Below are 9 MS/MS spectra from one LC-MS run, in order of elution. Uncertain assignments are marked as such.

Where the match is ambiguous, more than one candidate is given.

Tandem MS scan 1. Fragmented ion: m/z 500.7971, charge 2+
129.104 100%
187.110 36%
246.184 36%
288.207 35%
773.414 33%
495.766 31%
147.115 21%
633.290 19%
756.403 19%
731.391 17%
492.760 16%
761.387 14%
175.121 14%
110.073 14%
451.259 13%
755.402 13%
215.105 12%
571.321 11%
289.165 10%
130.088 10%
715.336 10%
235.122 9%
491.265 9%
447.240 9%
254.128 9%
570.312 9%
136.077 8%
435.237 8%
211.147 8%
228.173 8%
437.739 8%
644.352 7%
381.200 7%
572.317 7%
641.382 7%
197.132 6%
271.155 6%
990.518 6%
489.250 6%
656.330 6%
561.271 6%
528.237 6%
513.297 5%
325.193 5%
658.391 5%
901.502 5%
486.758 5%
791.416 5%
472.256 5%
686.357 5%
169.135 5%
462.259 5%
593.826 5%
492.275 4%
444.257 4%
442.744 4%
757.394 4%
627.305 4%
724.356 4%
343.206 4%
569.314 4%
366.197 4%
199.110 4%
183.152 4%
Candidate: VKDT(-18.01)ITDVK
Certainty: weak, 60%
Also possible: VKDTIT(-18.01)DVK, very weak, 20%
The peaks do not settle the modification site.
Ions assigned (best match): {"129.104": "y1-H2O", "130.088": "y1-NH3", "147.115": "y1", "211.147": "b2-NH3", "228.173": "b2", "246.184": "y2", "325.193": "b3-H2O", "343.206": "b3", "442.744": "y8-NH3^2", "451.259": "y8^2", "462.259": "y4", "492.275": "parent-NH3^2", "658.391": "y6", "755.402": "b7", "773.414": "y7", "901.502": "y8"}

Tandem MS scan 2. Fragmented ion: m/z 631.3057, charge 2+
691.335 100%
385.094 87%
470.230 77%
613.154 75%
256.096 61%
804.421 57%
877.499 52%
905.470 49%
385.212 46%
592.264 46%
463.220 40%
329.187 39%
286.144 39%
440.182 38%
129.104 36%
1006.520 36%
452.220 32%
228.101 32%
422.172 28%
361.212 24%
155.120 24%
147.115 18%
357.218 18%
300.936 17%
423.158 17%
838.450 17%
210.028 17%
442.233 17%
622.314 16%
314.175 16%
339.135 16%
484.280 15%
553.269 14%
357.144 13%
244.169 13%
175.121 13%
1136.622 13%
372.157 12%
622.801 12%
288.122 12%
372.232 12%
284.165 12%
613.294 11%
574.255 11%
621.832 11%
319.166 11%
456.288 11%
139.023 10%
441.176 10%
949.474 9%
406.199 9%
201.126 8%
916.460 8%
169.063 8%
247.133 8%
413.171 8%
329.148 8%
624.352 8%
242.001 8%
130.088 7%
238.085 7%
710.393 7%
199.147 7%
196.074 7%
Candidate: (+26.02)-DNTTIVEGSGDK
Certainty: strong, 85%
Explained intensity: 43%
Ions assigned: {"129.104": "y1-H2O", "130.088": "y1-NH3", "147.115": "y1", "228.101": "a2", "238.085": "b2-H2O", "256.096": "b2", "286.144": "VEG internal", "288.122": "y6-NH3^2", "319.166": "y3", "329.148": "a3", "339.135": "b3-H2O", "357.144": "b3", "406.199": "y4", "440.182": "b4-H2O", "463.220": "y5", "553.269": "b5-H2O", "574.255": "y6-H2O", "592.264": "y6", "691.335": "y7", "804.421": "y8", "905.470": "y9", "1006.520": "y10"}

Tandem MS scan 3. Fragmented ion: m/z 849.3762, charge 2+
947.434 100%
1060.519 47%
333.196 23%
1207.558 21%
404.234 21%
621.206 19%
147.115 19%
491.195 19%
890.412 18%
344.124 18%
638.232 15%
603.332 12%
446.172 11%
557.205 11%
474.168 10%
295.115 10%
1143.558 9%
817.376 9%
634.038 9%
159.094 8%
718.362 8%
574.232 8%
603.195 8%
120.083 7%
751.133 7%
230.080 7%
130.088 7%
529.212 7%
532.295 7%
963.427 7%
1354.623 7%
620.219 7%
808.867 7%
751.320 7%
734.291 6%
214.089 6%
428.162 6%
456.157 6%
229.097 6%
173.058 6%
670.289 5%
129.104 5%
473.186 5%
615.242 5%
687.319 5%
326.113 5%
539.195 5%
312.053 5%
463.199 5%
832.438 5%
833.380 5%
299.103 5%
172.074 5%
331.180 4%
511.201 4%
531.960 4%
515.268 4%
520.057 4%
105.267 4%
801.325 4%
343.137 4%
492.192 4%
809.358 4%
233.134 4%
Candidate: N(+0.98)GGNFM(+15.99)IGGDDAQAWK
Certainty: strong, 95%
Explained intensity: 76%
Species: Leuconostoc gelidum
Ions assigned: {"120.083": "F immonium", "129.104": "y1-H2O", "130.088": "y1-NH3", "147.115": "y1", "159.094": "W immonium", "172.074": "GN internal", "173.058": "b2", "229.097": "GGN internal", "230.080": "b3", "295.115": "FM(+15.99) internal", "326.113": "b4-H2O", "333.196": "y2", "344.124": "b4", "404.234": "y3", "463.199": "a5", "473.186": "b5-H2O", "474.168": "b5-NH3", "491.195": "b5", "515.268": "y4-NH3", "532.295": "y4", "574.232": "b6-CH4SO", "603.332": "y5", "620.219": "b6-H2O", "621.206": "b6-NH3", "638.232": "b6", "687.319": "b7-CH4SO", "718.362": "y6", "734.291": "b7-NH3", "751.320": "b7", "817.376": "parent-CH4SO^2", "890.412": "y8", "947.434": "y9", "1060.519": "y10", "1143.558": "y11-CH4SO", "1207.558": "y11", "1354.623": "y12"}

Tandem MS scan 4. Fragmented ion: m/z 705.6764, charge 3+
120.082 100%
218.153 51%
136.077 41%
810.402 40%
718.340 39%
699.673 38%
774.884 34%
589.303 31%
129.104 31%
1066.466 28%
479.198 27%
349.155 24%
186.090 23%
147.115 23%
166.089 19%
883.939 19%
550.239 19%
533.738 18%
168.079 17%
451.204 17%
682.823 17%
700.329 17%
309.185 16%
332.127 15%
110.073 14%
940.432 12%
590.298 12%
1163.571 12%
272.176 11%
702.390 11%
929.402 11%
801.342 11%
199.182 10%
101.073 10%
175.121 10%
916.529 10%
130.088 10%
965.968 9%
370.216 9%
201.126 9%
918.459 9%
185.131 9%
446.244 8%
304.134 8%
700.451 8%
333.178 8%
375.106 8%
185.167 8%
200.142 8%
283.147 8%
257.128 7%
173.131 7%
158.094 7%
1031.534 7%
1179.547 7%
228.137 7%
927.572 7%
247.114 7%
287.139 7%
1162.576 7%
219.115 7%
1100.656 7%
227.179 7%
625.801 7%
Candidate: QGYFALANAIHQAH(+15.99)EDDAK
Certainty: moderate, 70%
Ions assigned: {"101.073": "a1", "110.073": "H immonium", "120.082": "F immonium", "129.104": "y1-H2O", "130.088": "y1-NH3", "136.077": "Y immonium", "147.115": "y1", "158.094": "a2", "168.079": "b2-H2O", "185.131": "AL internal", "186.090": "b2", "200.142": "y2-H2O", "201.126": "y2-NH3", "218.153": "y2", "219.115": "FA internal", "257.128": "ANA internal", "332.127": "b3-NH3", "333.178": "y3", "349.155": "b3", "479.198": "b4-NH3", "533.738": "y9^2", "550.239": "b5-NH3", "625.801": "y11^2", "682.823": "y12^2", "699.673": "parent-H2O^3", "718.340": "y13^2", "774.884": "y14^2", "801.342": "y7", "810.402": "y15^2", "883.939": "y16^2", "918.459": "b9-H2O", "929.402": "y8", "940.432": "b17-H2O^2", "1031.534": "b10-H2O", "1066.466": "y9", "1179.547": "y10"}

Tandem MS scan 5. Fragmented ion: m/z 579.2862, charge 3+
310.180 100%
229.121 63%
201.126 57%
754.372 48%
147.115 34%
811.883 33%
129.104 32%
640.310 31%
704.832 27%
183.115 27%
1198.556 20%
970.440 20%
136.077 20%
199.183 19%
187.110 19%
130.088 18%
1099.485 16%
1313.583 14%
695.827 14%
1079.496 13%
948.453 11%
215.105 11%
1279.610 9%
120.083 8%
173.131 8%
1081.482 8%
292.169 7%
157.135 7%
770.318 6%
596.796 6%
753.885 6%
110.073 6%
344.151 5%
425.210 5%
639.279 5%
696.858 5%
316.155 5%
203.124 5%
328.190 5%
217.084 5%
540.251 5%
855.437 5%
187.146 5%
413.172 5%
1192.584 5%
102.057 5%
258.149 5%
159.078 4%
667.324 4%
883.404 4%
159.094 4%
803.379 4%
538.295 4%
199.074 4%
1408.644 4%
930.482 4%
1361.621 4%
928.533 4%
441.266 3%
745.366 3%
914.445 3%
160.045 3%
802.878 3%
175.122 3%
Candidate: LDVESLMSH(+57.02)ELDYK
Certainty: moderate, 65%
Also possible: LDVESLMSHE(+57.02)LDYK, very weak, 5%
The peaks do not settle the modification site.
Ions assigned (best match): {"102.057": "E immonium", "110.073": "H immonium", "129.104": "y1-H2O", "130.088": "y1-NH3", "136.077": "Y immonium", "147.115": "y1", "187.110": "DV-CO internal", "199.074": "ES-H2O internal", "201.126": "a2", "215.105": "DV internal", "217.084": "ES internal", "229.121": "b2", "292.169": "y2-H2O", "310.180": "y2", "316.155": "VES internal", "328.190": "b3", "344.151": "DVE internal", "425.210": "y3", "538.295": "y4", "540.251": "y8^2", "596.796": "y9^2", "640.310": "y10^2", "695.827": "y11-H2O^2", "704.832": "y11^2", "745.366": "y12-H2O^2", "754.372": "y12^2", "802.878": "y13-H2O^2", "803.379": "y13-H2O^2 iso1", "811.883": "y13^2", "948.453": "y7", "1079.496": "y8", "1192.584": "y9", "1198.556": "b10", "1279.610": "y10"}

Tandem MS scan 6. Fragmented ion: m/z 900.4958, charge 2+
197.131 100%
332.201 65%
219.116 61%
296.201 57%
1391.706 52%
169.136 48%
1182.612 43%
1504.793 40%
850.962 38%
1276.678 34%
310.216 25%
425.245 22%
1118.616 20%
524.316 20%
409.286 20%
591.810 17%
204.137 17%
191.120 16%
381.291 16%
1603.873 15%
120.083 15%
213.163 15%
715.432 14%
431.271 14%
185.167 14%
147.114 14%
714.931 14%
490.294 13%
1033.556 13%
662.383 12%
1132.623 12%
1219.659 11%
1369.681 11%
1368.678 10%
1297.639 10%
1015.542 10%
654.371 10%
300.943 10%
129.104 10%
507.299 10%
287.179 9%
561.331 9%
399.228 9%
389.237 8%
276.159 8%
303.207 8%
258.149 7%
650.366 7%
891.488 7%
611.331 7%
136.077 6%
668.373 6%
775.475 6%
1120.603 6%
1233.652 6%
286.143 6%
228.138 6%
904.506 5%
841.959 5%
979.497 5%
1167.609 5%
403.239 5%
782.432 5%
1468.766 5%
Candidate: VPVIDGSVT(+27.99)ELTATLEK
Certainty: strong, 90%
Explained intensity: 60%
Ions assigned: {"129.104": "y1-H2O", "147.114": "y1", "169.136": "a2", "185.167": "VI-CO internal", "197.131": "b2", "213.163": "VI internal", "258.149": "y2-H2O", "276.159": "y2", "286.143": "IDG internal", "296.201": "b3", "310.216": "PVI internal", "381.291": "a4", "409.286": "b4", "425.245": "PVID internal", "490.294": "y4", "524.316": "b5", "561.331": "y5", "650.366": "b7-H2O", "662.383": "y6", "668.373": "b7", "841.959": "y16-H2O^2", "850.962": "y16^2", "891.488": "parent-H2O^2", "904.506": "y8", "1015.542": "y9-H2O", "1033.556": "y9", "1120.603": "b11-H2O", "1132.623": "y10", "1219.659": "y11", "1276.678": "y12", "1391.706": "y13", "1504.793": "y14", "1603.873": "y15"}

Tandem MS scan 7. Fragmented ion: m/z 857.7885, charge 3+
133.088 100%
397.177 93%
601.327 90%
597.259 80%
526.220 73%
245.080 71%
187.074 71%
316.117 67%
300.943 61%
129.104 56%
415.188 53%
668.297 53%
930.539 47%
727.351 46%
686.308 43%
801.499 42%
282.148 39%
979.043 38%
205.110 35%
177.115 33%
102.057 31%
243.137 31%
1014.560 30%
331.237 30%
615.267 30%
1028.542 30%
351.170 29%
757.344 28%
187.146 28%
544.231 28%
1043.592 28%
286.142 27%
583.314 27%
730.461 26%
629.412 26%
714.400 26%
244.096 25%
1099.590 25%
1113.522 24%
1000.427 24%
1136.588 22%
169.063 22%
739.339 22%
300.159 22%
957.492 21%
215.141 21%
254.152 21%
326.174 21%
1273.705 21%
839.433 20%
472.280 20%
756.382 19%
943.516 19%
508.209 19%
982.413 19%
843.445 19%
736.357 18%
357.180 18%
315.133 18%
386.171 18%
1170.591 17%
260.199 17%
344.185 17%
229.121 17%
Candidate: no confident match

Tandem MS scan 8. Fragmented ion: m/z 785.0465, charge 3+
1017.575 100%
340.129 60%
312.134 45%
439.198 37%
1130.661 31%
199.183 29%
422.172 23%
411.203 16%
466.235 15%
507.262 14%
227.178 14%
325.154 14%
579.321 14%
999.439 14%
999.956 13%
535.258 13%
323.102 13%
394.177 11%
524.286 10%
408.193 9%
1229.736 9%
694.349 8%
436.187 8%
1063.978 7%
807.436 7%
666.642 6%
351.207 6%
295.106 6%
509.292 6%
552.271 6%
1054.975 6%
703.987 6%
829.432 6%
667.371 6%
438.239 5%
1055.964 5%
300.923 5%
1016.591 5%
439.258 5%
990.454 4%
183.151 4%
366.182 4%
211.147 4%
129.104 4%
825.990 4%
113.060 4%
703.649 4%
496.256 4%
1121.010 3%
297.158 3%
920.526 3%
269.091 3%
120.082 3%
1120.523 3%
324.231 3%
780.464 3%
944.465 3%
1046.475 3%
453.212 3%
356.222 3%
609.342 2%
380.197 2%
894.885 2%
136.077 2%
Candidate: IIEPLFESIAEEDGYLYTGR with a calcium ion in place of two protons (+37.947 Da); the site is not settled
Certainty: weak, 40%
Ions assigned: {"120.082": "F immonium", "136.077": "Y immonium", "199.183": "a2", "227.178": "b2", "356.222": "b3", "496.256": "y4", "609.342": "y5", "666.642": "y17^3", "829.432": "y7", "944.465": "y8", "990.454": "y17-H2O^2", "999.439": "y17^2", "1054.975": "y18-H2O^2", "1063.978": "y18^2", "1120.523": "y19^2"}

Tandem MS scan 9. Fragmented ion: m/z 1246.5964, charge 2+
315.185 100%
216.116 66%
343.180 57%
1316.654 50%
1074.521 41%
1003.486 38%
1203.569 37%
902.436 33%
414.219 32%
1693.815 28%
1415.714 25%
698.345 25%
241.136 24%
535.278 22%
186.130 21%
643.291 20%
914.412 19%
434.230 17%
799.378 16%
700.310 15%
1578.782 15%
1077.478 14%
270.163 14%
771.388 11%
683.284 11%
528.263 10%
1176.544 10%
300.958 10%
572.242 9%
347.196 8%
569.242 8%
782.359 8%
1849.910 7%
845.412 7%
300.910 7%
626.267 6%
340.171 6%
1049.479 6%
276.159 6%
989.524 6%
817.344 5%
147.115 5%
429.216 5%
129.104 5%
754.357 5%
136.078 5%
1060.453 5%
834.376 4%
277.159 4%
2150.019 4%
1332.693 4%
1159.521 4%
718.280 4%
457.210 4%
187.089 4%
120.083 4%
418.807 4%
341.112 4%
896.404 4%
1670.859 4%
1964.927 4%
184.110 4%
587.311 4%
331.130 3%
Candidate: (+57.02)-WVANDGVDYVLEATGFYTSAEK
Certainty: weak, 45%
Ions assigned: {"120.083": "F immonium", "129.104": "y1-H2O", "136.078": "Y immonium", "147.115": "y1", "216.116": "a1", "276.159": "y2", "315.185": "a2", "343.180": "b2", "347.196": "y3", "414.219": "b3", "434.230": "y4", "528.263": "b4", "535.278": "y5", "626.267": "b5-NH3", "643.291": "b5", "683.284": "b6-NH3", "698.345": "y6", "700.310": "b6", "771.388": "a7", "782.359": "b7-NH3", "799.378": "b7", "845.412": "y7", "896.404": "b8-H2O", "902.436": "y8", "914.412": "b8", "1003.486": "y9", "1049.479": "a9", "1060.453": "b9-NH3", "1074.521": "y10", "1077.478": "b9", "1159.521": "b10-NH3", "1176.544": "b10", "1203.569": "y11", "1316.654": "y12", "1415.714": "y13", "1578.782": "y14", "1693.815": "y15", "1849.910": "y17", "1964.927": "y18", "2150.019": "y20"}

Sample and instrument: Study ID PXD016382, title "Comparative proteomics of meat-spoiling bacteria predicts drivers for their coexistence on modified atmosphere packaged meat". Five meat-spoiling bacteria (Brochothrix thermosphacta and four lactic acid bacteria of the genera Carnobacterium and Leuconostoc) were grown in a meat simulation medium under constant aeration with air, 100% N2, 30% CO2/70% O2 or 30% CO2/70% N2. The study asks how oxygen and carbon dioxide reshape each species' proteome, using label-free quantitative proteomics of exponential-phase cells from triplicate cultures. Experimental condition: material: bacterial cells; medium: meat simulation medium; time: exponential growth phase. Enzymatic digestion was performed using trypsin. Mass spectrometer Q Exactive HF-X, fragmentation HCD.